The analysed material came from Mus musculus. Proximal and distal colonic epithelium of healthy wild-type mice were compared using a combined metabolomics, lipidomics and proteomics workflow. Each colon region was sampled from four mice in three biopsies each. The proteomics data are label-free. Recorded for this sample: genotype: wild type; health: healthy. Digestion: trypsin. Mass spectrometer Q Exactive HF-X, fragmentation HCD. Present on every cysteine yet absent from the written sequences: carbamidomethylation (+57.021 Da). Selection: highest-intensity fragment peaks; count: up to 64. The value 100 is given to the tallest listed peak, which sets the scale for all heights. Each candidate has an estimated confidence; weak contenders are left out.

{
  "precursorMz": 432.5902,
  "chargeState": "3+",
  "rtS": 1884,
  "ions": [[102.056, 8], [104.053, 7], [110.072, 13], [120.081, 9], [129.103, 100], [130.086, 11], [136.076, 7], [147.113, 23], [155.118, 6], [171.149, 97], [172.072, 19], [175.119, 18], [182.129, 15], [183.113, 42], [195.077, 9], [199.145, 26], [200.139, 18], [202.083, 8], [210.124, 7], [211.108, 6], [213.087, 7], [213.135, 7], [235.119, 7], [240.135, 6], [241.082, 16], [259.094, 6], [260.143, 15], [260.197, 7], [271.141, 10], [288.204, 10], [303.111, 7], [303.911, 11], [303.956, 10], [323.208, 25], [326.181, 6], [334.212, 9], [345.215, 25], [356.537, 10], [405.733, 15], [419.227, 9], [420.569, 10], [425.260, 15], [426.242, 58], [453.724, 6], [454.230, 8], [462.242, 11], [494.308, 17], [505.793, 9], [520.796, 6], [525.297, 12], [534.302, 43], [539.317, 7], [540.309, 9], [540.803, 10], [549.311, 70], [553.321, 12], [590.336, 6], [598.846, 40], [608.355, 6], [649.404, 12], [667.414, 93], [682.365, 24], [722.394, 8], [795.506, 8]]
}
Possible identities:
* VVGNMKPPKPTK (99%)
Mods: none | Elemental formula: C58H102N16O15S | Share of listed intensity explained: 51% | Bond coverage: 7 of 11 | Species: Mus musculus | Neutral mass: 1294.749 Da | Order not shown by the fragments: N4-M5, P7-K9, P10-T11
Fragment matches: 104.053 = imm M, 129.103 = y1-H2O, 130.086 = y1-NH3, 147.113 = y1, 171.149 = a2, 199.145 = b2, 271.141 = internal VGN, 303.111 = internal GNM, 323.208 = internal KPP, 334.212 = y6++, 345.215 = y3, 520.796 = y9++, 540.309 = y10-H2O++, 540.803 = y10-NH3++, 549.311 = y10++, 590.336 = y11-NH3++, 598.846 = y11++, 649.404 = y6-H2O, 667.414 = y6, 795.506 = y7